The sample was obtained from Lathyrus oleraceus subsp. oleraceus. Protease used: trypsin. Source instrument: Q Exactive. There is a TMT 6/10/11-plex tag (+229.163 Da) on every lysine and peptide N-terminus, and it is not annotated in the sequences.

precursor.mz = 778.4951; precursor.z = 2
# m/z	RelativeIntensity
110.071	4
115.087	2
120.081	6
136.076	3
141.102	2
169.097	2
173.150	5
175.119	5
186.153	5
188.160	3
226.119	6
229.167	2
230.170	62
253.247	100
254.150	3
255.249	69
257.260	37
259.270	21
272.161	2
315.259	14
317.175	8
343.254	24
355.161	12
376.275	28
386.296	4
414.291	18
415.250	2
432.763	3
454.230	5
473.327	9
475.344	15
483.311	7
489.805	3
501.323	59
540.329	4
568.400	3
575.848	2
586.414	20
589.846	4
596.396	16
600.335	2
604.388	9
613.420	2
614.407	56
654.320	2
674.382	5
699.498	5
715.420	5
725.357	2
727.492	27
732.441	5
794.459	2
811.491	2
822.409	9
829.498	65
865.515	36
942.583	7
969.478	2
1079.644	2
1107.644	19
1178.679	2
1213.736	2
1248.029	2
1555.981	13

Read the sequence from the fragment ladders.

The precursor at m/z 778.4951 with charge 2+ has a neutral mass of 1554.976 Da.

The y-ion series, read from the C-terminus, with a start of 19.018 (water plus a proton):
y1 376.275: +357.257 = K(+229.16)
y2 475.344: +99.069 = V
y3 604.388: +129.044 = E
y4 732.441: +128.053 = Q
y5 829.498: +97.057 = P
y6 942.583: +113.085 = L/I
y(n) 1213.736: +271.153 = a gap (residues unknown)
What remains between the final y ion and the whole peptide (MH+)? 342.25 = L/I with the terminal +229.16

b series, N-terminal residue first, counted from a proton (1.007):
b1 343.254: +342.247 = L/I with the terminal +229.16
b2 414.291: +71.037 = A
b3 501.323: +87.032 = S
b4 614.407: +113.084 = L/I
b5 727.492: +113.085 = L/I

The peptide comes out as LASLIPQEVK, calculated mass 1554.975 Da. Caveat: nothing in these steps tells L from I.

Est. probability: 0.99
Fragment matches: {"226.119": "int. PQ", "230.170": "cleaved tag", "254.150": "int. ASL-18", "272.161": "int. ASL", "315.259": "a1", "343.254": "b1", "355.161": "int. PQE", "376.275": "y1", "386.296": "a2", "414.291": "b2", "415.250": "y5^2", "454.230": "int. PQEV", "473.327": "a3", "475.344": "y2", "483.311": "b3-18", "501.323": "b3", "586.414": "a4", "596.396": "b4-18", "604.388": "y3", "614.407": "b4", "699.498": "a5", "715.420": "y4-17", "727.492": "b5", "732.441": "y4", "811.491": "y5-18", "829.498": "y5", "942.583": "y6", "1213.736": "y9", "1555.981": "precursor"}